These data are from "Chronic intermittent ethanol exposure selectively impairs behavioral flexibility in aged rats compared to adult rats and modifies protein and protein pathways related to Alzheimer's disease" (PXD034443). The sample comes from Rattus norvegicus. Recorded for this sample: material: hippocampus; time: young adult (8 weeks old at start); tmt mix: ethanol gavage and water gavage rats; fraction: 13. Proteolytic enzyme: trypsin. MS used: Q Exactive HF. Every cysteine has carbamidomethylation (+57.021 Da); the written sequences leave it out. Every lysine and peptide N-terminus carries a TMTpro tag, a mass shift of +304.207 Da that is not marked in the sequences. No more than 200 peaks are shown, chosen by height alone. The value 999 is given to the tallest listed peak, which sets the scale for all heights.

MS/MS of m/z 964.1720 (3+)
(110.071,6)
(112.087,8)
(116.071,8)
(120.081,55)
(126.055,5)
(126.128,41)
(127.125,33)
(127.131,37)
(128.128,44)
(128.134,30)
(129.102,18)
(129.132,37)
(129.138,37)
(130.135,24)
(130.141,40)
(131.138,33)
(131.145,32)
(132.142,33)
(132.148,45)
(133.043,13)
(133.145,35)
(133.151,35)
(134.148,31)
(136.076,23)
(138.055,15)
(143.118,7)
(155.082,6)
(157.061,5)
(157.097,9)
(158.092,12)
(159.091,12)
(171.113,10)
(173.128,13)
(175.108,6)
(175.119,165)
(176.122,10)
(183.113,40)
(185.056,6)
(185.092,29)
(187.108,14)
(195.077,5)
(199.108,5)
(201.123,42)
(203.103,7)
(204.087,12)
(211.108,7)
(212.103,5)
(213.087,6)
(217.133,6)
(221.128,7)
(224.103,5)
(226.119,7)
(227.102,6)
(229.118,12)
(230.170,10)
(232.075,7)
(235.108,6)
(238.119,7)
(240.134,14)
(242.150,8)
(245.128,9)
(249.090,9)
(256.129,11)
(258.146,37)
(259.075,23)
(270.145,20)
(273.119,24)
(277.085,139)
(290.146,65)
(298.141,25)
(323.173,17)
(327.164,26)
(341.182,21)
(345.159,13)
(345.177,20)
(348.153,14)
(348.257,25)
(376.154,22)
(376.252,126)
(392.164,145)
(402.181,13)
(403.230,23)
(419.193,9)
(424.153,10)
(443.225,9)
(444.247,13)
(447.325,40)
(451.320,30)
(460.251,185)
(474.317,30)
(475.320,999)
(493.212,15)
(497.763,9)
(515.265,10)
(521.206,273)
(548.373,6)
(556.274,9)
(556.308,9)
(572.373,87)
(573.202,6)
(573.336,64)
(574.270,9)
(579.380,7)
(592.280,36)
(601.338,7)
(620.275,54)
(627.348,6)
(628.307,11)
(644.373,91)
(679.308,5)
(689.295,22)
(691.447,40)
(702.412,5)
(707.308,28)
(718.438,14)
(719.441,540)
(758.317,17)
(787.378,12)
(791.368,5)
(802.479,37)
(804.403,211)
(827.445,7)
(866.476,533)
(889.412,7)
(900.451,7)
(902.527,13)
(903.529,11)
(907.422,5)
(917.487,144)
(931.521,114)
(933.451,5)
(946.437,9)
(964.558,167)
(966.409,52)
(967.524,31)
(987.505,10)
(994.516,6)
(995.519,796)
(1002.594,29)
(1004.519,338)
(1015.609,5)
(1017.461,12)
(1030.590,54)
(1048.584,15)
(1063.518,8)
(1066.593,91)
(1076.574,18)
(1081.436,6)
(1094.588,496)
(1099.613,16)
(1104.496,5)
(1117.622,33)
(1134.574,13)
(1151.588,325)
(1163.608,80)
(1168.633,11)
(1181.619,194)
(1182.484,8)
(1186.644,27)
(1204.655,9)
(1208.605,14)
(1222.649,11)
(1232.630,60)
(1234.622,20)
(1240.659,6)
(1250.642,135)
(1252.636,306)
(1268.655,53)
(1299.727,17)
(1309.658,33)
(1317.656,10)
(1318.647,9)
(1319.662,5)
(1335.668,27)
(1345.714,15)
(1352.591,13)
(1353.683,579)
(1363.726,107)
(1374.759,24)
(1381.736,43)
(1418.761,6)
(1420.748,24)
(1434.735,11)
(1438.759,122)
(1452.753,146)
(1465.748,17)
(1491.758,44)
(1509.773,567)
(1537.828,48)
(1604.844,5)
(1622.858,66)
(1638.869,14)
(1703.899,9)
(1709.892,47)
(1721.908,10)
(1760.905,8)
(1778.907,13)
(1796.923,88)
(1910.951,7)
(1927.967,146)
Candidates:
* AVPFM[+15.9949]EVSSLGVTTFSLCALGIDR	0.99
Mods: oxidation on M5 | Mass error: +0.0 ppm | Share of listed intensity explained: 88% | Bonds covered: 23 of 23 | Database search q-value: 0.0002 | Protein match: G-protein coupled receptor 37-like 1 (Gpr37l1, Q9QYC5) | Measured neutral mass: 2889.494 Da | Residues whose order the peaks leave open: none
Assignments: 175.119 is y1; 290.146 is y2; 403.230 is y3; 460.251 is y4; 573.336 is y5; 644.373 is y6; 804.403 is y7; 917.487 is y8; 1004.519 is y9; 1151.588 is y10; 1252.636 is y11; 1353.683 is y12; 1452.753 is y13; 1509.773 is y14; 1622.858 is y15; 1709.892 is y16; 1796.923 is y17; 1208.605 is y22++; 376.252 is b1; 475.320 is b2; 572.373 is b3; 719.441 is b4; 866.476 is b5; 995.519 is b6; 1094.588 is b7; 1181.619 is b8; 1268.655 is b9; 1381.736 is b10; 1438.759 is b11; 1537.828 is b12; 1638.869 is b13; 158.092 is y1-NH3; 273.119 is y2-NH3; 443.225 is y4-NH3; 556.308 is y5-NH3; 627.348 is y6-NH3; 787.378 is y7-NH3; 1234.622 is y11-H2O; 1335.668 is y12-H2O; 1434.735 is y13-H2O; 1491.758 is y14-H2O; 1604.844 is y15-H2O; 1778.907 is y17-H2O; 802.479 is b5-CH4SO; 931.521 is b6-CH4SO; 1030.590 is b7-CH4SO; 1076.574 is b7-H2O; 1117.622 is b8-CH4SO; 1163.608 is b8-H2O; 1204.655 is b9-CH4SO; 1250.642 is b9-H2O; 1363.726 is b10-H2O; 1374.759 is b11-CH4SO; 1420.748 is b11-H2O; 1721.908 is b14-H2O; 348.257 is a1; 447.325 is a2; 691.447 is a4; 967.524 is a6; 1066.593 is a7; 1240.659 is a9; 129.102 is internal GV-CO; 143.118 is internal LG-CO; 157.097 is internal GV; 171.113 is internal LG; 173.128 is internal SL-CO; 175.108 is internal TT-CO; 183.113 is internal SL-H2O; 185.092 is internal TT-H2O; 187.108 is internal VS; 201.123 is internal SL; 203.103 is internal TT; 211.108 is internal EV-H2O; 217.133 is internal PF-CO; 229.118 is internal EV; 232.075 is internal CA; 235.108 is internal FS; 240.134 is internal SLG-H2O; 242.150 is internal ALG; 245.128 is internal PF; 249.090 is internal M[+15.9949]E-CO; 258.146 is internal SLG; 259.075 is internal M[+15.9949]E-H2O; 277.085 is internal M[+15.9949]E; 345.159 is internal LCA; 345.177 is internal SSLG; 376.154 is internal M[+15.9949]EV; 392.164 is internal PFM[+15.9949]; 402.181 is internal CALG; 424.153 is internal FM[+15.9949]E; 521.206 is internal PFM[+15.9949]E; 620.275 is internal PFM[+15.9949]EV; 707.308 is internal PFM[+15.9949]EVS; 112.087 is imm. R-NH3; 120.081 is imm. F; 133.043 is imm. C(cam); 126.128 is reporter ion; 127.125 is reporter ion; 127.131 is reporter ion; 128.128 is reporter ion; 128.134 is reporter ion; 129.132 is reporter ion; 129.138 is reporter ion; 130.135 is reporter ion; 130.141 is reporter ion; 131.138 is reporter ion; 131.145 is reporter ion; 132.142 is reporter ion; 132.148 is reporter ion; 133.145 is reporter ion; 133.151 is reporter ion; 134.148 is reporter ion; 176.122 is y1 M+1